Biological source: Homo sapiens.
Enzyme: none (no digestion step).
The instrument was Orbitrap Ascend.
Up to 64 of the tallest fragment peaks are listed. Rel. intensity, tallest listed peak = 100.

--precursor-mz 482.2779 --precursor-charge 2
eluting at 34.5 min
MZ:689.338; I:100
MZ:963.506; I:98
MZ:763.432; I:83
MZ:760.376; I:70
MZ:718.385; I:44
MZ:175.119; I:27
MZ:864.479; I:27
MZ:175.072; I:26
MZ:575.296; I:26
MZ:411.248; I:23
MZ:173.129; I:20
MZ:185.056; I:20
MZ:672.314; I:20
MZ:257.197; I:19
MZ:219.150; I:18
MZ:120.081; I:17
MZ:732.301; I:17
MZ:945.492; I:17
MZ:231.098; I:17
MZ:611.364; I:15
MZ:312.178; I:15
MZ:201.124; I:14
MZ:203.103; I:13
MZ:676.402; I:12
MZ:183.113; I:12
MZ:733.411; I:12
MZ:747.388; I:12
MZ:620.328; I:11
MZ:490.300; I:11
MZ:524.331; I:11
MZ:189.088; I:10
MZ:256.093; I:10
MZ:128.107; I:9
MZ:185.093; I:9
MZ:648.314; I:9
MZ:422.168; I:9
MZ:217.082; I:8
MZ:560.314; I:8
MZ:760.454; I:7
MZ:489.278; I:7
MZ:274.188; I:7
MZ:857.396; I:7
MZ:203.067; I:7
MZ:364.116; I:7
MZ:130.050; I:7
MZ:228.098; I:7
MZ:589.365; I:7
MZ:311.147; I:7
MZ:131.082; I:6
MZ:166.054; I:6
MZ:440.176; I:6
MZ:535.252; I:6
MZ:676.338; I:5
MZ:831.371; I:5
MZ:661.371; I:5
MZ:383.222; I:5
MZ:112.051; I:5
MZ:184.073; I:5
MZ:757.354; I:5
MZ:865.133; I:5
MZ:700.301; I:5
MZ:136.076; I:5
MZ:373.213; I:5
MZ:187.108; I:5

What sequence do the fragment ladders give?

Precursor neutral mass is 962.541 Da (m/z 482.2779, charge state 2+).

y series, C-terminal residue first, counted from water plus a proton (19.018):
y1 175.119: +156.101 = R
y(n) 490.300: +315.181 = residues not identified by this step
y(n) 589.365: +99.065 = V
y(n) 676.402: +87.037 = S
y(n) 763.432: +87.030 = S
y(n) 864.479: +101.047 = T
The last y ion falls 99.07 short of MH+, which corresponds to V

b-ion ladder, read starting at the N-terminus, from a single proton (1.007):
b2 201.124: +200.117 = possibly L/I + S, or T + V
b(n) 575.296: +374.172 = residues not identified by this step
Interval from the last b ion to the full peptide (MH+ less H2O): 370.24 = residues not identified by this step

Joining the ladders at b 575.296 and y 490.300: 101.04 = T
Joining the ladders at b 575.296 and y 175.119: 214.14 = possibly L/I + T

Result: VTSSVT[214.14]R, incomplete where a mass is shown.

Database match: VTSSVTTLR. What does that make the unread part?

214.14: TL, 214.132 by calculation
Whole peptide: calculated 962.540 Da, measured 962.541.

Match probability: 0.99
Peak labels: 173.13 = a(2), 175.12 = y(1), 183.11 = b(2)-H2O, 201.12 = b(2), 373.21 = y(7)-H2O(2+), 490.30 = y(4), 575.30 = b(6), 589.37 = y(5), 676.40 = y(6), 763.43 = y(7), 864.48 = y(8)